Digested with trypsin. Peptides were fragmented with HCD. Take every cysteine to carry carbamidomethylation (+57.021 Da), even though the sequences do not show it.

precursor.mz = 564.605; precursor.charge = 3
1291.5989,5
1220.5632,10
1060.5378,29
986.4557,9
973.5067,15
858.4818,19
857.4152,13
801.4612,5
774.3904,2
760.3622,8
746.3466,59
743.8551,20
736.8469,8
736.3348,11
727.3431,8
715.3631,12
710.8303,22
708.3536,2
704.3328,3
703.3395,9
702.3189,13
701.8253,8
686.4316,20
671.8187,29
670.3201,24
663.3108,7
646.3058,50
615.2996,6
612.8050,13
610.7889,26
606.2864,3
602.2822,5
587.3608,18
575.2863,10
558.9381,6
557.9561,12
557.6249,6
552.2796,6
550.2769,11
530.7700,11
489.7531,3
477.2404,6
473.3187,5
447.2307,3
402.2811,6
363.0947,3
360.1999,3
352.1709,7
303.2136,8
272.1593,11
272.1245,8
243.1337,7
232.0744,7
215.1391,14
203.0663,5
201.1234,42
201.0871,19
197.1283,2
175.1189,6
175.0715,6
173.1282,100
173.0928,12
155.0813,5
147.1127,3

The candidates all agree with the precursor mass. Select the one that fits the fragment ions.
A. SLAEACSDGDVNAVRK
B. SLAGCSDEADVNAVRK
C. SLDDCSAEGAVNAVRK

A; SLAEACSDGDVNAVRK. Matches (b and y ions) = 19 for A, 11 for B and 8 for C.

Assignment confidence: 99%
Matched peaks:
147.1127 → y1
303.2136 → y2
402.2811 → y3
473.3187 → y4
587.3608 → y5
686.4316 → y6
801.4612 → y7
858.4818 → y8
973.5067 → y9
1060.5378 → y10
530.7700 → y10^2+
1220.5632 → y11
610.7889 → y11^2+
1291.5989 → y12
646.3058 → y12^2+
710.8303 → y13^2+
746.3466 → y14^2+
201.1234 → b2
272.1593 → b3
602.2822 → y11-NH3^2+
701.8253 → y13-H2O^2+
702.3189 → y13-NH3^2+
173.1282 → a2
173.0928 → AE-CO internal
201.0871 → AE internal
232.0744 → AC internal
272.1245 → AEA internal
363.0947 → CSD internal
Probably co-isolated: DSFDGRGPPGPESQSR (3+), giving y1 175.1189, b2 203.0663, y4 477.2404, y5 606.2864, y6 703.3395, y7 760.3622, y8 857.4152